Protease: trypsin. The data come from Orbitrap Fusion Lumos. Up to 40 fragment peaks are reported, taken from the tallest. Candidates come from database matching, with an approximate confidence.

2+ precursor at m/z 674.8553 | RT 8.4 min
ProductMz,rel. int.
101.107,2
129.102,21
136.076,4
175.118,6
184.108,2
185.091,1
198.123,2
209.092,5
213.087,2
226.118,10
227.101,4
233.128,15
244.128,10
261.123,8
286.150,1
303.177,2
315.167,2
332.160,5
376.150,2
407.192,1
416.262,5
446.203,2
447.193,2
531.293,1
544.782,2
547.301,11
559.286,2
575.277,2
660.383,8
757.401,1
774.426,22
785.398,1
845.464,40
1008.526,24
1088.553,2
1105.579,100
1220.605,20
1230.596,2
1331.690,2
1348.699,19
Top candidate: KDPYANLMLQR (confident)
Modifications: none; Molecular formula: C59H97N17O17S; Theoretical neutral mass: 1347.6969 Da; Precursor mass error: -0.6 ppm; Intensity explained: 89%; Bonds covered: 10 of 10; Order not shown by the fragments: none
Assigned peaks:
101.107: a1
136.076: imm. Y
175.118: y1
185.091: internal-DP-28
213.087: internal-DP
226.118: b2-18
227.101: b2-17
233.128: internal-PY-28
244.128: b2
261.123: internal-PY
286.150: y2-17
303.177: y2
332.160: internal-PYA
376.150: internal-DPY
416.262: y3
446.203: internal-PYAN
544.782: y9-17^2
547.301: y4
559.286: internal-PYANL
575.277: b5
660.383: y5
757.401: y6-17
774.426: y6
845.464: y7
1008.526: y8
1088.553: y9-17
1105.579: y9
1220.605: y10
1348.699: precursor